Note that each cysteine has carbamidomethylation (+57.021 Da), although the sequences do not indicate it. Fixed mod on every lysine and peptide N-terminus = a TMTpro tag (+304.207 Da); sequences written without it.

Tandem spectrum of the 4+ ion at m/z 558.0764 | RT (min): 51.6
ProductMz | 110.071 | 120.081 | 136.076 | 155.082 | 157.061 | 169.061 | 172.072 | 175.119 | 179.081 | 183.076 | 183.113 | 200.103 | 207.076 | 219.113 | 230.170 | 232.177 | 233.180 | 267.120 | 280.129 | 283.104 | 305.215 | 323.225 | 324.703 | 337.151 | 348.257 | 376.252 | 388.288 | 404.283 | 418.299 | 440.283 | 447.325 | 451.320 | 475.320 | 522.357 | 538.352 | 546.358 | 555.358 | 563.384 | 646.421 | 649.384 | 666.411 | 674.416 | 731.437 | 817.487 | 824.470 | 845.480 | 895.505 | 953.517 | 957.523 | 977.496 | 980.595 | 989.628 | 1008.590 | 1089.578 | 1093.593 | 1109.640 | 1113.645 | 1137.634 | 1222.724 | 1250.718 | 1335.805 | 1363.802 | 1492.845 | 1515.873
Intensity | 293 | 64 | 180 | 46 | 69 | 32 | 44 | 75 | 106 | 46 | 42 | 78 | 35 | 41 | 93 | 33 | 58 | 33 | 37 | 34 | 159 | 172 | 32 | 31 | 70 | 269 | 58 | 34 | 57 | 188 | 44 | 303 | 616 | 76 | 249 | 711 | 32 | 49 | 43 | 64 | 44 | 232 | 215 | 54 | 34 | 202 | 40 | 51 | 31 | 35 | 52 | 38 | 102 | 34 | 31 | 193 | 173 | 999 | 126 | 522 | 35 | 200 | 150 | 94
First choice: HRPEALELLEAQSK
Confidence: 0.99
Modified residues: only the fixed ones
Elemental formula: C86[13C]14H167N23[15N]4O29
Precursor mass error: -0.4 ppm
Share of listed intensity explained: 43%
Cleavages seen: 10 of 13
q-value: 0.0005
Protein: Kv channel-interacting protein 4 (Kcnip4, Q99MG9)
Position in protein: 68-81
Species: Rattus norvegicus
Observed mass: 2228.276 Da
Stretches of unproven order: H1-E4
Fragment assignments: 1137.63: b7; 1250.72: b8; 451.32: y1; 110.07: imm(H); 538.35: y2; 1363.80: b9; 1109.64: a7; 305.22: cleaved tag; 1492.85: b10; 1222.72: a8; 1008.59: b6; 649.38: y3-NH3; 980.60: a6; 666.41: y3; 895.51: b5; 1335.81: a9; 824.47: b4; 324.70: y3-H2O++

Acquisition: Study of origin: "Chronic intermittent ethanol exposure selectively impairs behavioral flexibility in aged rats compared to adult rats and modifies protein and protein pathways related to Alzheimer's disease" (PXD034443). Species of origin: Rattus norvegicus. Sample details: material: hippocampus; time: aged (70 weeks old at start); tmt mix: ethanol gavage and water gavage rats; fraction: 1. The proteins had been digested by trypsin. Recorded on Q Exactive HF.